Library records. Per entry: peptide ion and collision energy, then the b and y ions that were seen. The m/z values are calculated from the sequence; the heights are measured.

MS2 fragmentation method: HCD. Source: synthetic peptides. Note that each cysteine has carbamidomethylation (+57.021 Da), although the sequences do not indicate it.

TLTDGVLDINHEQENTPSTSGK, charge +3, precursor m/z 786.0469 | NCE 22
147.113 20 y1
215.139 330 b2
316.187 70 b3
431.214 40 b4
488.235 20 b5
576.299 50 y6
587.304 70 b6
677.346 20 y7
714.821 50 y13²⁺
771.363 70 y14²⁺
791.389 10 y8
815.415 20 b8
828.877 160 y15²⁺
840.397 10 b15²⁺
885.419 420 y16²⁺
890.921 10 b16²⁺
920.432 10 y9
934.953 60 y17²⁺
963.464 210 y18²⁺
1020.977 240 y19²⁺
1071.501 999 y20²⁺

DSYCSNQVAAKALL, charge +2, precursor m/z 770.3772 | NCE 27
132.102 140 y1
203.066 150 b2
245.186 679 y2
316.223 100 y3
366.130 230 b3
444.318 899 y4
515.355 659 y5
526.160 300 b4
586.392 999 y6
587.816 110 y11²⁺
612.769 350 b11²⁺
648.288 779 b12²⁺
669.348 150 y12²⁺
685.461 440 y7
704.830 210 b13²⁺
727.235 100 b6
813.519 180 y8
855.294 430 b7
927.562 280 y9
954.362 420 b8
1014.594 579 y10
1025.399 180 b9
1096.436 430 b10
1174.625 310 y11
1295.568 460 b12

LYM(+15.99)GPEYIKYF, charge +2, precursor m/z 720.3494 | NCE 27
166.086 230 y1
277.155 529 b2
329.150 819 y2
424.190 400 b3
457.245 999 y3
480.247 110 y7²⁺
481.212 120 b4
508.758 30 y8²⁺
570.329 230 y4
582.276 350 y9²⁺
637.810 90 b10²⁺
663.807 200 y10²⁺
707.307 390 b6
733.392 180 y5
862.435 20 y6
870.370 400 b7
959.487 350 y7
983.454 490 b8
1016.509 939 y8
1111.549 140 b9
1163.544 659 y9
1274.613 70 b10
1326.608 100 y10

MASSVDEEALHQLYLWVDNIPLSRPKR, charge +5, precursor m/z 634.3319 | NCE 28
175.119 90 y1
203.085 60 b2
215.138 20 y5³⁺
285.184 10 y7³⁺
290.117 40 b3
399.235 20 y10³⁺
400.267 10 y3
427.272 260 y7²⁺
432.258 30 y11³⁺
483.814 30 y8²⁺
494.284 40 y12³⁺
540.835 310 y9²⁺
598.349 999 y10²⁺
647.883 769 y11²⁺
649.788 130 b12²⁺
706.330 170 b13²⁺
712.401 20 y17³⁺
740.923 440 y12²⁺
787.861 140 b14²⁺
797.465 80 y13²⁺
844.403 70 b15²⁺
853.537 10 y7
859.803 20 y21³⁺
878.996 50 y14²⁺
898.145 80 y22³⁺
931.168 30 y23³⁺
935.539 10 y15²⁺
937.443 20 b16²⁺
960.179 30 y24³⁺
999.568 10 y16²⁺
1411.652 30 b13
1687.800 20 b15

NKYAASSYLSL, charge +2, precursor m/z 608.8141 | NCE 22
132.102 129 y1
219.134 886 y2
243.145 48 b2
332.218 129 y3
443.209 113 b8²⁺
477.246 161 b4
499.751 322 b9²⁺
543.267 548 b10²⁺
548.283 210 b5
582.313 64 y5
635.315 129 b6
669.345 97 y6
722.347 113 b7
740.383 81 y7
885.410 403 b8
974.483 113 y9
998.494 999 b9
1085.526 226 b10

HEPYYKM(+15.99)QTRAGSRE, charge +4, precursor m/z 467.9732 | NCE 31
148.060 61 y1
267.109 908 b2
388.704 121 y7²⁺
393.868 121 y10³⁺
448.215 182 y4
452.733 575 y8²⁺
502.577 30 y12³⁺
519.252 91 y5
526.251 999 y9²⁺
527.225 575 b4
534.928 787 y13³⁺
577.942 30 y14³⁺
590.299 454 y10²⁺
671.830 272 y11²⁺
690.288 212 b5
753.362 91 y12²⁺
818.383 61 b6

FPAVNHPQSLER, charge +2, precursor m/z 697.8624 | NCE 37
175.119 210 y1
245.128 250 b2
316.166 240 b3
365.198 30 y6²⁺
415.234 40 b4
433.728 60 y7²⁺
490.749 60 y8²⁺
504.278 60 y4
529.277 60 b5
540.283 50 y9²⁺
575.802 60 y10²⁺
624.328 270 y11²⁺
632.336 50 y5
666.336 50 b6
729.389 999 y6
866.448 300 y7
980.491 460 y8
1079.559 180 y9
1150.596 260 y10
1247.649 40 y11

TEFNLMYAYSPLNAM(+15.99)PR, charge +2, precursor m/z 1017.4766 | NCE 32
175.119 164 y1
231.098 575 b2
272.172 287 y2
378.166 164 b3
419.207 96 y3
490.244 68 y4
492.209 315 b4
605.293 438 b5
736.333 82 b6
814.424 780 y7
901.456 630 y8
1064.519 876 y9
1133.497 68 b9
1135.556 903 y10
1298.620 999 y11
1429.660 671 y12
1542.744 137 y13
1656.787 82 y14

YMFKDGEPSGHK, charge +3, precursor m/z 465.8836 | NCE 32
147.113 130 y1
263.143 380 y5²⁺
284.172 140 y2
295.111 200 b2
341.193 110 y3
413.688 40 y8²⁺
428.225 300 y4
436.186 10 b7²⁺
442.180 30 b3
477.736 410 y9²⁺
525.278 999 y5
551.270 529 y10²⁺
616.790 300 y11²⁺
654.321 30 y6
685.301 30 b5
711.342 250 y7
742.323 30 b6
826.369 659 y8
871.365 70 b7
954.464 120 y9
1101.532 20 y10

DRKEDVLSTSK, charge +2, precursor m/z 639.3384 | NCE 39
147.113 779 y1
234.145 949 y2
272.135 110 b2
335.193 370 y3
422.225 450 y4
529.273 180 b4
535.309 160 y5
581.825 180 y10²⁺
644.300 999 b5
743.368 300 b6
856.452 440 b7
943.484 170 b8

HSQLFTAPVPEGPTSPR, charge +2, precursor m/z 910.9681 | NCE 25
225.098 370 b2
272.172 70 y2
353.157 170 b3
359.204 20 y3
466.241 370 b4
557.304 30 y5
613.309 360 b5
614.326 280 y6
678.351 10 y13²⁺
714.357 200 b6
785.394 589 b7
798.923 30 y15²⁺
840.421 559 y8
842.439 60 y16²⁺
939.489 30 y9
981.515 290 b9
1036.542 999 y10
1107.579 280 y11
1207.611 70 b11
1208.627 380 y12
1264.632 10 b12
1355.695 250 y13
1468.779 100 y14
1549.765 10 b15
1596.838 110 y15
1683.870 50 y16

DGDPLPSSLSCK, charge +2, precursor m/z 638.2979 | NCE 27
173.056 60 b2
288.083 140 b3
307.143 20 y2
385.135 170 b4
389.692 140 y7²⁺
394.175 40 y3
446.234 20 y8²⁺
494.760 350 y9²⁺
498.219 170 b5
507.260 20 y4
552.274 20 y10²⁺
594.292 20 y5
681.324 40 y6
778.376 999 y7
891.460 50 y8
988.513 190 y9

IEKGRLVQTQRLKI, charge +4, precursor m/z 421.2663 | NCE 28
132.102 97 y1
243.134 107 b2
260.197 21 y2
292.679 11 b5²⁺
379.748 11 y6²⁺
437.945 86 y11³⁺
480.644 644 y12³⁺
517.654 709 b13³⁺
523.658 999 y13³⁺
529.382 11 y4
656.415 129 y11²⁺
657.441 43 y5
758.488 43 y6
886.547 11 y7

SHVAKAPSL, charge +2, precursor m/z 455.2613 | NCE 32
110.071 100 imm H
132.102 90 y1
219.134 70 y2
225.098 999 b2
297.672 20 b6²⁺
316.187 440 y3
324.167 260 b3
346.198 70 b7²⁺
387.224 110 y4
389.714 50 b8²⁺
395.204 100 b4
411.745 150 y8²⁺
515.319 40 y5
523.299 20 b5
586.356 170 y6
594.336 100 b6
685.424 170 y7